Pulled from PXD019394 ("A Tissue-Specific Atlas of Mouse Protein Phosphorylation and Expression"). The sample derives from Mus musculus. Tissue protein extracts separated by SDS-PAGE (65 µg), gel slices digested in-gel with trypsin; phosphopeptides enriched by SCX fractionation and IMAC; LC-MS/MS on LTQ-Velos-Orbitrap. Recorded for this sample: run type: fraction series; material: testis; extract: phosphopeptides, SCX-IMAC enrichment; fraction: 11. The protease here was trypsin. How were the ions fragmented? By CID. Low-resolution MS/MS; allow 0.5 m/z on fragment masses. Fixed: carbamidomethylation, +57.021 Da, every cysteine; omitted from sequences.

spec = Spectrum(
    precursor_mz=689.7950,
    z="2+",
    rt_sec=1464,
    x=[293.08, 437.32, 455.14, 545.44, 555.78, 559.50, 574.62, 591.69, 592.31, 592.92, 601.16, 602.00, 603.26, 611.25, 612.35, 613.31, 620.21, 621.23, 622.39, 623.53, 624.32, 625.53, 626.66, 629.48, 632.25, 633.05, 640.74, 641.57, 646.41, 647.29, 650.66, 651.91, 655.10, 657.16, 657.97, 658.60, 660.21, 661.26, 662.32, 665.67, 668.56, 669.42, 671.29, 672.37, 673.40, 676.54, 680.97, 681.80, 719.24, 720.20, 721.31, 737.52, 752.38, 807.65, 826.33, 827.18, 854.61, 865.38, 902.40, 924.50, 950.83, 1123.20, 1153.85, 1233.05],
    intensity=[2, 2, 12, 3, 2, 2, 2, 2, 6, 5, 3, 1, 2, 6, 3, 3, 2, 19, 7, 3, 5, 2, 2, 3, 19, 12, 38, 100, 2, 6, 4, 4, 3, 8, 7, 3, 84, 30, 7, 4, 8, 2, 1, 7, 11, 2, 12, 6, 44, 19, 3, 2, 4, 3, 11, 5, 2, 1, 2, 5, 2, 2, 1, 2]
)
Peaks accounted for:
| m/z | ion |
|---|---|
| 455.14 | y4 |
| 719.24 | y6 |
| 624.32 | y11^2 |
| 660.21 | b6 |
| 437.32 | y4-18 |
| 621.23 | y6-98 |
| 826.33 | b8-98 |
| 632.25 | a6 |
| 640.74 | prec-98^2 |
| 680.97 | prec-18^2 |
| 661.26 | b6 isotope |
| 720.20 | y6 isotope |
| 827.18 | b8-98 isotope |
Interpretation: MRDAADPS[+79.9663]PPNK
Estimated probability: 0.99
Other contenders: none close
Protein match: WW domain-containing adapter protein with coiled-coil (Wac, Q924H7)
Location: 46-57
Taxon: Mus musculus
Neutral mass: 1377.575 Da